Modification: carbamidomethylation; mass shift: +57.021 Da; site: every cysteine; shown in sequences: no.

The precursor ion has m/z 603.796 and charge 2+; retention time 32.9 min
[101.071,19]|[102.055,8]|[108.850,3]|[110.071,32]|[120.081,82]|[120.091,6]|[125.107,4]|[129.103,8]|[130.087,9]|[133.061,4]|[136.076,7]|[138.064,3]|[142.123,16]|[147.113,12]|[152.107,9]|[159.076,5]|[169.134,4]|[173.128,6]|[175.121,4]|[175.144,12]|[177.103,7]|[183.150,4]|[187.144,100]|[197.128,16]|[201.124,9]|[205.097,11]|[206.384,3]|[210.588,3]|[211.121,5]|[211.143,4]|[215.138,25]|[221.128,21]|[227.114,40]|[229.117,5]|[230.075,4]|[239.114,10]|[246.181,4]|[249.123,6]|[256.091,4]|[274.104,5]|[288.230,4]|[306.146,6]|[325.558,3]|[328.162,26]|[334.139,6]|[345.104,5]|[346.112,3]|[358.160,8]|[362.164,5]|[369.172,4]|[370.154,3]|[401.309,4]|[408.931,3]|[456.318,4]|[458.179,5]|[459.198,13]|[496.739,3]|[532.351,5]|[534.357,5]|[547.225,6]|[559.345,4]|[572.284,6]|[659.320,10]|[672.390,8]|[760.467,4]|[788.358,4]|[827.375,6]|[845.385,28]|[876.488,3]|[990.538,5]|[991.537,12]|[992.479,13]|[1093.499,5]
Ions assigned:
| m/z | ion |
|---|---|
| 187.14 | a_2 |
| 120.08 | F immonium |
| 227.11 | y_2 |
| 110.07 | H immonium |
| 845.39 | y_8 |
| 328.16 | y_3 |
| 215.14 | b_2 |
| 221.13 | internal TF-28 |
| 197.13 | b_2-18 |
| 459.20 | y_4 |
| 205.10 | internal FG |
| 659.32 | y_6 |
| 239.11 | internal TH |
| 201.12 | internal SL |
| 102.06 | E immonium |
| 177.10 | internal FG-28 |
| 827.38 | y_8-18 |
| 173.13 | internal SL-28 |
| 334.14 | internal FGE |
| 249.12 | internal TF |
| 306.15 | internal TFG |
| 572.28 | y_5 |
| 1093.50 | y_10 |
| 211.12 | internal TH-28 |
| 274.10 | internal GES |
| 788.36 | y_7 |
| 256.09 | internal GES-18 |
| 496.74 | y_9^2 |
| 370.15 | internal MTH |
Putative IDs:
- LTFGESLMTHA (prob. 99%)
PTMs: none; Elemental formula: C53H83N13O17S; Monoisotopic mass: 1205.5751 Da; Matched intensity: 65%; Cleavages seen: 9 of 10; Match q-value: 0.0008; Peptide ends: one end was not made by the enzyme

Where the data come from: Proteolytic enzyme: trypsin. The measurements used Orbitrap Exploris 240 as the mass spectrometer and HCD for fragmentation.